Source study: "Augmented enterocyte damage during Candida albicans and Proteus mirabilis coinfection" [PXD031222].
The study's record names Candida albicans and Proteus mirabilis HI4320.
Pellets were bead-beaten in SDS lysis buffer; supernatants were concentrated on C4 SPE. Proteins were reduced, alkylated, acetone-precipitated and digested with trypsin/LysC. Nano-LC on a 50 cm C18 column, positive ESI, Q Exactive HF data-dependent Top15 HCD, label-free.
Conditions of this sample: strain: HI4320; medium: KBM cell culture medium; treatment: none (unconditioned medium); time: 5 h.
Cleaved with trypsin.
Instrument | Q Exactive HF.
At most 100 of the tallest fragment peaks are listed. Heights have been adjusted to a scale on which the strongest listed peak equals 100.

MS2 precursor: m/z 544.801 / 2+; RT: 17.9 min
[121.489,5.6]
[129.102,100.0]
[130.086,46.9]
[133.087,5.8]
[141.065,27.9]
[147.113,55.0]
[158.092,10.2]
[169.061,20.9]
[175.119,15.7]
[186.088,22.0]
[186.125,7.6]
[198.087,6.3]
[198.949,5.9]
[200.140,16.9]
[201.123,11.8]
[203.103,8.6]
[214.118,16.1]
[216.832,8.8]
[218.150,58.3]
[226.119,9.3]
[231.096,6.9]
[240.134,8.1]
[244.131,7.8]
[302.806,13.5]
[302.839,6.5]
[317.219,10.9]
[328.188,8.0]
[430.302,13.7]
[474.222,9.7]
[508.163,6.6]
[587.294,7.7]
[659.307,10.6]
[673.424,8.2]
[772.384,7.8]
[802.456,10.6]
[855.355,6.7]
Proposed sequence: ANTEKDLVAK
Confidence: 99%
Intensity explained: 70% | Bond coverage: 6 of 9 | Protein's organism: Proteus mirabilis | Measured neutral mass: 1087.587 Da | Stretches of unproven order: A1-N2, T3-E4, K5-D6
Identified fragments: 147.113 = y1 +K | 218.150 = y2 +A | 317.219 = y3 +V | 430.302 = y4 +L | 673.424 = y6 +KD | 186.088 = b2 +AN | 772.384 = b7 | 129.102 = y1-H2O | 130.086 = y1-NH3 | 200.140 = y2-H2O | 201.123 = y2-NH3 | 169.061 = b2-NH3 | 158.092 = a2 | 203.103 = internal-TE-CO | 231.096 = internal-TE | 244.131 = internal-KD | 328.188 = internal-DLV | 474.222 = internal-TEKD